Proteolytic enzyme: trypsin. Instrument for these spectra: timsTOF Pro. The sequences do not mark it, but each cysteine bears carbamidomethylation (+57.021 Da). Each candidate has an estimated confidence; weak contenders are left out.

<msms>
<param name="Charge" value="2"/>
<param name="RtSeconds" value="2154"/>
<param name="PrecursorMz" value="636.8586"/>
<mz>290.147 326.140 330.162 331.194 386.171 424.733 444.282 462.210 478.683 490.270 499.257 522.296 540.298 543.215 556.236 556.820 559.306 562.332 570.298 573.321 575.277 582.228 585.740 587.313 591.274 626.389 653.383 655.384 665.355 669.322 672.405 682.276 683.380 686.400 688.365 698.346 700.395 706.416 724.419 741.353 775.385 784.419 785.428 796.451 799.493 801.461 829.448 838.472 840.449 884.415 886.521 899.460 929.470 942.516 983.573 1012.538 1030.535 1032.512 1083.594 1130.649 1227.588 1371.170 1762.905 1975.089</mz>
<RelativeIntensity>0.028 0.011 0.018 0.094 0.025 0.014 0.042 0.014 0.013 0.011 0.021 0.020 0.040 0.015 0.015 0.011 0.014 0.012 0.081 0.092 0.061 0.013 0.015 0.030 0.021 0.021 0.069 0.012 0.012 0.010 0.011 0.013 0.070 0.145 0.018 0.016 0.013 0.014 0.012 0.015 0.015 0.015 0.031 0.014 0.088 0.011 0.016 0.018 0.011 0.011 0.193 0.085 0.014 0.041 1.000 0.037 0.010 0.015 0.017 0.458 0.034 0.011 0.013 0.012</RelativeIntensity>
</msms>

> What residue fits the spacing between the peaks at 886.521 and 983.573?
The distance between the peaks is 97.052, which fits the residue mass of proline (P), 97.053.

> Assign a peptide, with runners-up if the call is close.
{"AAFPSLLEIPSK": "99%"}

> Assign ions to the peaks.
b3 290.147, y3 331.194, y4 444.282, internal-PSLLE 540.298, y10-H2O++ 556.820, y5 573.321, b6 587.313, internal-PSLLEI 653.383, a7 672.405, y6 686.400, b7 700.395, y7 799.493, b8 829.448, y8 886.521, b9 942.516, y9 983.573, y10 1130.649

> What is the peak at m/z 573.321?
m/z 573.321: y5, the last 5 residues (EIPSK), charge 1+.